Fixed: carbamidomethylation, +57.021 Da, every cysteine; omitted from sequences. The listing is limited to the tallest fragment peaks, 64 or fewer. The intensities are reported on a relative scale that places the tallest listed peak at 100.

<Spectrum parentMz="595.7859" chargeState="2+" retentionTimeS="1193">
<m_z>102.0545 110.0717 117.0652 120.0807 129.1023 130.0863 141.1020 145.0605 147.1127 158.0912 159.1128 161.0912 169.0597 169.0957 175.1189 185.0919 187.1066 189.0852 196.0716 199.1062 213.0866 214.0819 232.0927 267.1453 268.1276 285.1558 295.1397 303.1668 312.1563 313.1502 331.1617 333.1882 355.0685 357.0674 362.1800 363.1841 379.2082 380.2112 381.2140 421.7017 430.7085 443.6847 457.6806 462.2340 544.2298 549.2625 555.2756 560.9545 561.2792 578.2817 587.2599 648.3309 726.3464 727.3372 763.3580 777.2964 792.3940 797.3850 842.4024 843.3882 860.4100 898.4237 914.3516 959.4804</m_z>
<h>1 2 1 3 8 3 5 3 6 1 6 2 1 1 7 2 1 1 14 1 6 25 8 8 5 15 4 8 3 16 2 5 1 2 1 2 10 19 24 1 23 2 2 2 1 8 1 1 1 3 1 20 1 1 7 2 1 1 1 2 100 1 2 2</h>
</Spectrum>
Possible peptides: {"GSSVPDVSEGTR": 0.99}
PTMs: none
Share of listed intensity explained: 62%
Protein: EF-hand calcium-binding domain-containing protein 6 (EFCAB6, Q5THR3)
Organism: Homo sapiens
Measured neutral mass: 1189.557 Da
Marked peaks: 860.4100: y8; 214.0819: b3-18; 430.7085: y8^2; 648.3309: y6; 313.1502: b4-18; 303.1668: a4; 549.2625: y5; 232.0927: b3; 175.1189: y1; 763.3580: y7; 213.0866: internal PD; 159.1128: internal SV-28; 333.1882: y3; 145.0605: b2; 312.1563: internal VPD; 462.2340: y4; 331.1617: b4; 843.3882: y8-17; 185.0919: internal PD-28; 959.4804: y9; 187.1066: internal SV; 158.0912: y1-17; 842.4024: y8-18; 421.7017: y8-18^2; 117.0652: a2; 102.0545: imm E; 169.0957: internal SV-18

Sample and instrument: The sample originates from Homo sapiens. Part of the Human Proteome Project chromosome-centric effort to find missing proteins in ejaculated human spermatozoa. Sperm proteins were fractionated and analysed by shotgun LC-MS/MS, with candidate missing proteins validated by targeted LC-SRM and antibody-based methods. The sample: material: ejaculated spermatozoa. Enzyme used for proteolysis: trypsin. Precursor fragmentation: HCD.